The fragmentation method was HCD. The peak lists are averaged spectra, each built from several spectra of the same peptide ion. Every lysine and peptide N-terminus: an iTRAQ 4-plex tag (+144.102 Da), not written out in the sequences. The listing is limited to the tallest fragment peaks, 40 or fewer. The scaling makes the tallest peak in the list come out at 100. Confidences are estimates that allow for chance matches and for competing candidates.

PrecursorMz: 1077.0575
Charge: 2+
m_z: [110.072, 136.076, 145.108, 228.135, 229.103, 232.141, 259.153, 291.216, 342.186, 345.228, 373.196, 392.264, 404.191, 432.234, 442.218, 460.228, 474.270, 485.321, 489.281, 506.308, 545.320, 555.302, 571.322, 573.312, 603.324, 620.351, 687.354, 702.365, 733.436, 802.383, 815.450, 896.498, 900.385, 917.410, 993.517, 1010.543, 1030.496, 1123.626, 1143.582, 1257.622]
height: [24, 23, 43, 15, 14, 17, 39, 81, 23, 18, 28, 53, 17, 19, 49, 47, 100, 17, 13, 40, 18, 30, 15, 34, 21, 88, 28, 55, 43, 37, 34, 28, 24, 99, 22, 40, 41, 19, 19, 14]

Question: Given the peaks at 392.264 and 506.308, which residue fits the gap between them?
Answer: The interval measures 114.044 and matches asparagine (N), residue mass 114.043.

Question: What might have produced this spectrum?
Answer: NNSLNDDIINYINNTK
How sure: 99%

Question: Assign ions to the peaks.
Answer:
- immonium Y, 136.08
- cleaved tag, 145.11
- internal LN, 228.14
- b1, 259.15
- y1, 291.22
- b2, 373.20
- y2, 392.26
- a3, 432.23
- b3-H2O, 442.22
- b3, 460.23
- y3-NH3, 489.28
- y3, 506.31
- a4, 545.32
- b4-H2O, 555.30
- b4, 573.31
- y4-NH3, 603.32
- y4, 620.35
- b5, 687.35
- y5, 733.44
- b6, 802.38
- y6, 896.50
- b7-NH3, 900.39
- b7, 917.41
- y7-NH3, 993.52
- y7, 1010.54
- b8, 1030.50
- y8, 1123.63
- b9, 1143.58
- b10, 1257.62